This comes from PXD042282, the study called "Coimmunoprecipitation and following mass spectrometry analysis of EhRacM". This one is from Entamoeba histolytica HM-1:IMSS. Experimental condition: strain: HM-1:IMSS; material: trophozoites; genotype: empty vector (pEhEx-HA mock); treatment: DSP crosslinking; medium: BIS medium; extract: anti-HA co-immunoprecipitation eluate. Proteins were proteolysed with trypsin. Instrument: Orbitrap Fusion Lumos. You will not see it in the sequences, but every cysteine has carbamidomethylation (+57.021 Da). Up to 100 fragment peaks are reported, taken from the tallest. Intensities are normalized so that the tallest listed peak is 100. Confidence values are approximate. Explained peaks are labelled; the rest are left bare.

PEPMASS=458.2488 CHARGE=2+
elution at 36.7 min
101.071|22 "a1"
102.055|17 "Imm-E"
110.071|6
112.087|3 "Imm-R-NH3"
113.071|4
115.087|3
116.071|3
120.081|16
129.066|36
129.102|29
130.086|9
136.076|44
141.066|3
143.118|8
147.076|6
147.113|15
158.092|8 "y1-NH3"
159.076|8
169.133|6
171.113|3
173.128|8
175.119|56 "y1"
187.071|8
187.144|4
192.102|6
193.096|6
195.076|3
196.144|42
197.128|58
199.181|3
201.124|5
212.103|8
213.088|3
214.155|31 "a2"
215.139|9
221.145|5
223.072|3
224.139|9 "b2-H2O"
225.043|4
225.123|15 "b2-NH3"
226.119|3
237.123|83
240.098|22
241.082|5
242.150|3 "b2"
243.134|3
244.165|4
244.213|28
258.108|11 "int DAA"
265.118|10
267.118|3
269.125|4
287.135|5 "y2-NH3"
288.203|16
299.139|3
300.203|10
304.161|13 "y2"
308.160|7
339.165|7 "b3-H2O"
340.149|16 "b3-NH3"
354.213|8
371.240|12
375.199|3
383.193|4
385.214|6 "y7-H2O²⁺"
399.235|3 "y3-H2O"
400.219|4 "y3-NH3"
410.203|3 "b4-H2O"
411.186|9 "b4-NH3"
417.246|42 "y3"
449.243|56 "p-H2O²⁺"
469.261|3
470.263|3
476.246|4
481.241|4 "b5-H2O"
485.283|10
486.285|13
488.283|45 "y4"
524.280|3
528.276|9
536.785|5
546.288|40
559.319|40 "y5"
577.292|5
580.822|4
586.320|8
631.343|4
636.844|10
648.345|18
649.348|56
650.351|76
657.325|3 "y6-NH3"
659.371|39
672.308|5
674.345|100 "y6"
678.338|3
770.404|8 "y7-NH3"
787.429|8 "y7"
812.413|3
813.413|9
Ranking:
  QIDAALER (0.99)
Modified residues: none; Monoisotopic mass: 914.4821 Da; Error: +1.0 ppm; Share of listed intensity explained: 37%; Source protein: Protein SEY1 homolog 2 (EHI_054180, C4M6U3); Protein positions: 378-385; Taxon: Entamoeba histolytica; Precursor neutral mass: 914.483 Da